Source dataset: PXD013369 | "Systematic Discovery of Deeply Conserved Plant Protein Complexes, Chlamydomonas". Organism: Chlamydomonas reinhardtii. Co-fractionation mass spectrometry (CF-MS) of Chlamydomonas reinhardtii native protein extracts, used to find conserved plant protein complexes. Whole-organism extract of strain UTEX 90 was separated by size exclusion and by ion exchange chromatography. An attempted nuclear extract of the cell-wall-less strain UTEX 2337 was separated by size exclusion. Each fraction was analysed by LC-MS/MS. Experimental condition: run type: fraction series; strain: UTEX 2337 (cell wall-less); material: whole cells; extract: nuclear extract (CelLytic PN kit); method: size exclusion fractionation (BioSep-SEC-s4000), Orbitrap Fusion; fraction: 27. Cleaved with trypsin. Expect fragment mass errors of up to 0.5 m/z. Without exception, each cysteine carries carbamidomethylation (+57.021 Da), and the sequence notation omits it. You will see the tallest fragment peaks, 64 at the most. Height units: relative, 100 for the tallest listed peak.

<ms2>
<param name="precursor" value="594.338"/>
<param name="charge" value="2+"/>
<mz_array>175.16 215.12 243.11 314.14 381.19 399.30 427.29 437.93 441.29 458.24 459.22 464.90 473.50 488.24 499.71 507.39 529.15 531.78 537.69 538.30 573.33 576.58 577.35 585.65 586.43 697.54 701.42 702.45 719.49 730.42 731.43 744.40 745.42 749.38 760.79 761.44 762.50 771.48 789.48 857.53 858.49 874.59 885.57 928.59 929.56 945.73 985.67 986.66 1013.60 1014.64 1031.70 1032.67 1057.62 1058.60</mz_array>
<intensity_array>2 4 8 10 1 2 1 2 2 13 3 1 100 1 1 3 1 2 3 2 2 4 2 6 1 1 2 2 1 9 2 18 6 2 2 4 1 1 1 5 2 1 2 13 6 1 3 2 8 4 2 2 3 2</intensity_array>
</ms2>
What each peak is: 175.16 y_1 +R, 458.24 y_3 +PW, 761.44 y_5 +FR, 437.93 y_6^2 +I, 473.50 y_7^2 +A, 537.69 y_8^2 +E, 243.11 b_2 +IE, 314.14 b_3 +A, 427.29 b_4 +I, 730.42 b_6 +FR, 1013.60 b_8 +PW, 441.29 y_3-NH3, 744.40 y_5-NH3, 857.53 y_6-NH3, 928.59 y_7-NH3, 1057.62 y_8-NH3, 215.12 a_2, 399.30 a_4, 459.22 y_3 13C, 731.43 b_6 13C, 745.42 y_5-NH3 13C, 762.50 y_5 13C, 858.49 y_6-NH3 13C, 929.56 y_7-NH3 13C, 1014.64 b_8 13C, 1058.60 y_8-NH3 13C
Candidate sequences:
1) IEAIFRPWR [near certain]
Mods: none
Molecular formula: C57H86N16O12
Share of listed intensity explained: 81%
Backbone bonds with an ion: 6 of 8
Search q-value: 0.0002
Order not fixed by the main ion series: F5-R6, P7-W8